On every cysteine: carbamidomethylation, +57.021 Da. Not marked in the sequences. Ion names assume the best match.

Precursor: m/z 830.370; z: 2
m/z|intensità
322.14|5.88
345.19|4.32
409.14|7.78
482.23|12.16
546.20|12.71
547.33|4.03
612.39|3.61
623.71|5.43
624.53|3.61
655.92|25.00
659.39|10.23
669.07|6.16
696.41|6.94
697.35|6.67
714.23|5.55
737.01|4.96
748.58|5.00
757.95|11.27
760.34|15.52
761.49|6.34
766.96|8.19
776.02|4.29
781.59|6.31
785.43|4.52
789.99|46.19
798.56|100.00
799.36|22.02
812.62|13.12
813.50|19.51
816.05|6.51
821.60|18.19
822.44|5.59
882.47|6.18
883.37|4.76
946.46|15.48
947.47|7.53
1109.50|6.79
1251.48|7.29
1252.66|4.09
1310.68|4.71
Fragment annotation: 546.20: y4; 659.39: y5; 760.34: y6; 946.46: y7; 1109.50: y8; 612.39: y9++; 655.92: y10++; 714.23: b5; 1251.48: b9; 882.47: b6-H2O; 821.60: precursor-H2O++; 547.33: y4 M+1; 761.49: y6 M+1; 947.47: y7 M+1; 1252.66: b9 M+1
Likeliest peptide: WYSNYWTLHSM(ox)R, secure
Mods: oxidation on M11; Elemental formula: C77H102N20O20S; Monoisotopic mass: 1658.7300 Da; Matched intensity: 31%; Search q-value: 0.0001; Species: Trypanosoma brucei; Measured neutral mass: 1658.725 Da; Residues the ladder does not order: W1-Y2, S10-R12

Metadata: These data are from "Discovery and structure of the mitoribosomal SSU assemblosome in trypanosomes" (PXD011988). The sample comes from Trypanosoma brucei brucei TREU927. Experimental condition: strain: TREU927; material: affinity-purified mitoribosomal small subunit assembly intermediate. The digesting enzyme was trypsin. Mass spectrometer: LTQ Orbitrap Elite. Expect fragment mass errors of up to 0.5 m/z.